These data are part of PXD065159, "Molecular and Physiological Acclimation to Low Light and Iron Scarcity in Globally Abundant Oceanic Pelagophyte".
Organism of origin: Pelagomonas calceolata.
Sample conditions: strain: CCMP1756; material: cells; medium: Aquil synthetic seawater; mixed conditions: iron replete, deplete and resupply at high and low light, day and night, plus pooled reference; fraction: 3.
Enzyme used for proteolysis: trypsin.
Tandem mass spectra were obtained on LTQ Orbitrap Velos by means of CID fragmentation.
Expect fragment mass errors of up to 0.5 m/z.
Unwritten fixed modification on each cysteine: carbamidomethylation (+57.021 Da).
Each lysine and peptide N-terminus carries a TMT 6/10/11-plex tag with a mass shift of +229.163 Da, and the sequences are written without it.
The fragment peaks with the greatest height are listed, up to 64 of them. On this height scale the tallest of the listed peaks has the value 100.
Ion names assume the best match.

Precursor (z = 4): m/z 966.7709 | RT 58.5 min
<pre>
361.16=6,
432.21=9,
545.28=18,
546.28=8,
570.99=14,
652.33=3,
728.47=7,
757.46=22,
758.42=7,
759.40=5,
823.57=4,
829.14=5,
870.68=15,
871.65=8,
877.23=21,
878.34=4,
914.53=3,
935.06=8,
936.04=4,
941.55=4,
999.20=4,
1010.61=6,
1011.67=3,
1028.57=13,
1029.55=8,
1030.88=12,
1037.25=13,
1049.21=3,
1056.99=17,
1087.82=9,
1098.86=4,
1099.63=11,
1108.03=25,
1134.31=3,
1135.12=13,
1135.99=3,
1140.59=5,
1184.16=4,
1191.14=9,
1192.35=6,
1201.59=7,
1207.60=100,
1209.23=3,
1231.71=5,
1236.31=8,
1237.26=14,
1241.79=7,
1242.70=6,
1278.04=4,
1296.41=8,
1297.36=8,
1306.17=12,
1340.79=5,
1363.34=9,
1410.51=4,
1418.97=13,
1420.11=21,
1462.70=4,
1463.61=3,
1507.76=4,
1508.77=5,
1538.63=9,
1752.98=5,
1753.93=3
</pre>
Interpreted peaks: y8 = 1140.59, y8²⁺ = 570.99, y14²⁺ = 877.23, y18²⁺ = 1191.14, y19²⁺ = 1241.79, y21²⁺ = 1306.17, y23²⁺ = 1418.97, b2 = 432.21, b3 = 545.28, b5 = 757.46, b7 = 941.55, b8 = 1028.57, b17²⁺ = 1056.99, b8-H2O = 1010.61, b21-H2O²⁺ = 1231.71, b22-H2O²⁺ = 1296.41, y26-H2O³⁺ or y26-NH3³⁺ = 1030.88, b3 iso1 = 546.28, b5 iso1 = 758.42, b8-H2O iso1 = 1011.67, b8 iso1 = 1029.55
Candidates, best first:
1) MALPDLASPEGATLASKPGLTEDKATYSDAR | 0.90
Formula: C160[13C]12H282N39[15N]3O55S; Calculated mass: 3863.0595 Da; Mass error: -1.3 ppm; Intensity explained: 36%; Bonds covered: 10 of 30; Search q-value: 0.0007; Protein: Thioredoxin domain-containing protein (PECAL_2P12430, A0A8J2SAF4); Species: Pelagomonas calceolata